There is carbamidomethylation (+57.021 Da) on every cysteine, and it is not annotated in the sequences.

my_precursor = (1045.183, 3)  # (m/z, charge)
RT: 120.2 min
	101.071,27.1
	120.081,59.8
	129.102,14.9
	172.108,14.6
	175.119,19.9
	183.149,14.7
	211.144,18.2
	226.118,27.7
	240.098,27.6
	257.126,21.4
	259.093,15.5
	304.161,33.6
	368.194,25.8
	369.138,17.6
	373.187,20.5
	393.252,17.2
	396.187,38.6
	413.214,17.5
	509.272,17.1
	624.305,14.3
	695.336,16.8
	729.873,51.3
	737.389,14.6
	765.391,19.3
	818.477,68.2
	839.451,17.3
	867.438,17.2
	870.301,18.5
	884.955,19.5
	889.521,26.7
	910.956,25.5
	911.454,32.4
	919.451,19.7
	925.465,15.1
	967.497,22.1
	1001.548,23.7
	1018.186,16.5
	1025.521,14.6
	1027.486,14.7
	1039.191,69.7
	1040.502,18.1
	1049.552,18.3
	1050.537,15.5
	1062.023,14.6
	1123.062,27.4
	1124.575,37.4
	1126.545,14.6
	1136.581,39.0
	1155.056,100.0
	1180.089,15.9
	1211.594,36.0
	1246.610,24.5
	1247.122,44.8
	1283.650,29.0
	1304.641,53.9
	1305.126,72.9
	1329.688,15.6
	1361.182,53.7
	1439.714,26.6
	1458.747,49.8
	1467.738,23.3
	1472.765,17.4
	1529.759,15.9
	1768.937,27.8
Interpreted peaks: y1 +R 175.119, y2 +E 304.161, y7²⁺ 396.187, y16²⁺ 919.451, y19²⁺ +TIA 1062.023, y20²⁺ +E 1126.545, y21²⁺ +G 1155.056, y22²⁺ +I 1211.594, y23²⁺ +A 1247.122, y24²⁺ +D 1304.641, y25²⁺ +L 1361.182, y28²⁺ +GGV 1467.738, b3 +QAG 257.126, b5 +GV 413.214, y21-CH4SO²⁺ 1123.062, y28-H2O²⁺ 1458.747, b3-NH3 240.098, b6-NH3 509.272, b7-NH3 624.305, b8-NH3 695.336, a1 101.071, a2 172.108, prec-H2O³⁺ 1039.191
Proposed peptide: QAGGVLDAIGETIAEIAETTRVM(+15.99)VSGEDER
Confidence in the match: strong, 90%
Also possible: none
Elemental formula: C129H217N37O51S
Calculated monoisotopic mass: 3132.5245 Da
Intensity explained: 42%
Bonds covered: 13 of 29
Residues whose order the peaks leave open: Q1-A2, G4-V5, T12-A14, E15-M23, V24-D28

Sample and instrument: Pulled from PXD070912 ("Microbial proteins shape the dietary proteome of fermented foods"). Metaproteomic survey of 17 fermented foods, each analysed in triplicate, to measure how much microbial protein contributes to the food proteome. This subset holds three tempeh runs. Sample conditions: material: tempeh; extract: SDS lysate, S-Trap tryptic peptides. Digestion enzyme: trypsin. MS/MS on Orbitrap Exploris 480, fragmentation by HCD.